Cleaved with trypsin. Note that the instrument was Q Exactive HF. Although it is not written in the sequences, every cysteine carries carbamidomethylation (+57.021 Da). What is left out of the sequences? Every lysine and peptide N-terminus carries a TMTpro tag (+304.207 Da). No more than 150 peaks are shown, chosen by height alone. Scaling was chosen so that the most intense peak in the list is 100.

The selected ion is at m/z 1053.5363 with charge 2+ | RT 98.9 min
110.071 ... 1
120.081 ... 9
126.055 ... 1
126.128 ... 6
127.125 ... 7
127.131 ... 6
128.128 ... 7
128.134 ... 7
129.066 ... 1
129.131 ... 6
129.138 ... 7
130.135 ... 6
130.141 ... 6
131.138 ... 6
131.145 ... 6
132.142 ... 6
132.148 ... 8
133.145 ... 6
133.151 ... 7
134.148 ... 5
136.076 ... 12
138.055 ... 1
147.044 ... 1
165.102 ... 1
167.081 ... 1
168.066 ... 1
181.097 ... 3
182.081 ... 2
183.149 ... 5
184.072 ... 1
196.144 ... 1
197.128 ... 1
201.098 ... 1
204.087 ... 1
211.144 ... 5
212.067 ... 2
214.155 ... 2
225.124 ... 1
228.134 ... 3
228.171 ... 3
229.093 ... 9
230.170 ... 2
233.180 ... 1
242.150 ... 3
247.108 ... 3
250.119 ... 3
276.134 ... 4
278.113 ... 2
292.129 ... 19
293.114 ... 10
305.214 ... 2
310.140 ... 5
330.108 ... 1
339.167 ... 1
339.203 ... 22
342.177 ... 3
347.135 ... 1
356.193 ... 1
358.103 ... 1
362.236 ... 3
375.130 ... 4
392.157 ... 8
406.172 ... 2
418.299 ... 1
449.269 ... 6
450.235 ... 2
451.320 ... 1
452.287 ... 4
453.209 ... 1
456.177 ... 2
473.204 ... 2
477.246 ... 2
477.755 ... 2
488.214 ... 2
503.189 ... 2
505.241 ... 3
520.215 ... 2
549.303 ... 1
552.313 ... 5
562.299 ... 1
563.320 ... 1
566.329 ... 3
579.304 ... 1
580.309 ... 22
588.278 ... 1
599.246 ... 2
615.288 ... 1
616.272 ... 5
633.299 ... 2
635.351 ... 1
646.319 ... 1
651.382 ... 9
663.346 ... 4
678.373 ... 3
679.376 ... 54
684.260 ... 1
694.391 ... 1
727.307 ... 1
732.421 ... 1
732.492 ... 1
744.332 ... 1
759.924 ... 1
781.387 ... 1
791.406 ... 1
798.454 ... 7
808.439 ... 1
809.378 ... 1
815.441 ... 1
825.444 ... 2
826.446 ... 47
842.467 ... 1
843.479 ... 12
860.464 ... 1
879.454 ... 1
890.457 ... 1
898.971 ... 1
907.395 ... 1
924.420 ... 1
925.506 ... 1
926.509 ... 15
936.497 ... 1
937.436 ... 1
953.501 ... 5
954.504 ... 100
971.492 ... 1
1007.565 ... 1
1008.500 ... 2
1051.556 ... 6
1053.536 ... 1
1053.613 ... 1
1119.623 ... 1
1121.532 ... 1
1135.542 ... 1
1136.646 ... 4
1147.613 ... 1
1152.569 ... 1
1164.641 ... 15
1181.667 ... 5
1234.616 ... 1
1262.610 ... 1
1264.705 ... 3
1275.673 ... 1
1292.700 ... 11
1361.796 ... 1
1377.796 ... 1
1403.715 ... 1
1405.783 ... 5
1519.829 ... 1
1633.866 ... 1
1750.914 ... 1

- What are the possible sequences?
  GSMVFQPLQINNYQY
ID confidence: very strong, 99%

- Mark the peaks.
  y1 +Y 182.081
y2 +Q 310.140
y3 +Y 473.204
y9 1152.569
b1 +G 362.236
b2 +S 449.269
b3 +M 580.309
b4 +V 679.376
b5 +F 826.446
b6 +Q 954.504
b7 +P 1051.556
b8 +L 1164.641
b9 +Q 1292.700
b10 +I 1405.783
b11 +N 1519.829
b12 +N 1633.866
y2-H2O 292.129
y2-NH3 293.114
y3-NH3 456.177
y5-NH3 684.260
y9-NH3 1135.542
b3-H2O 562.299
b5-H2O 808.439
b6-H2O 936.497
b8-NH3 1147.613
b9-NH3 1275.673
a3 552.313
a4 651.382
a5 798.454
a6 926.509
a8 1136.646
a9 1264.705
a10 1377.796
parent(2+) 1053.536
internal PL-CO 183.149
internal NN-CO 201.098
internal PL 211.144
internal LQ-CO 214.155
internal IN 228.134
internal NN 229.093
internal LQ 242.150
internal NY-CO 250.119
internal FQ 276.134
internal NY 278.113
internal QPL 339.203
internal INN 342.177
internal QIN 356.193
internal NNY 392.157
internal NYQ 406.172
internal PLQI 452.287
internal INNY 505.241
internal NNYQ 520.215
internal PLQIN 566.329
immonium F 120.081
immonium Y 136.076
intact tag 305.214
reporter ion 126.128
reporter ion 127.125
reporter ion 127.131
reporter ion 128.128
reporter ion 128.134
reporter ion 129.131
reporter ion 129.138
reporter ion 130.135
reporter ion 130.141
reporter ion 131.138
reporter ion 131.145
reporter ion 132.142
reporter ion 132.148
reporter ion 133.145
reporter ion 133.151
reporter ion 134.148

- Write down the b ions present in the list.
  b1, b2, b3, b4, b5, b6, b7, b8, b9, b10, b11 and b12.

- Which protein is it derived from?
  Leucine-rich glioma-inactivated protein 1 (Lgi1, Q8K4Y5), residues 475 to 489.

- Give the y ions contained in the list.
  y1, y2, y3 and y9.

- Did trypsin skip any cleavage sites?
  No, none.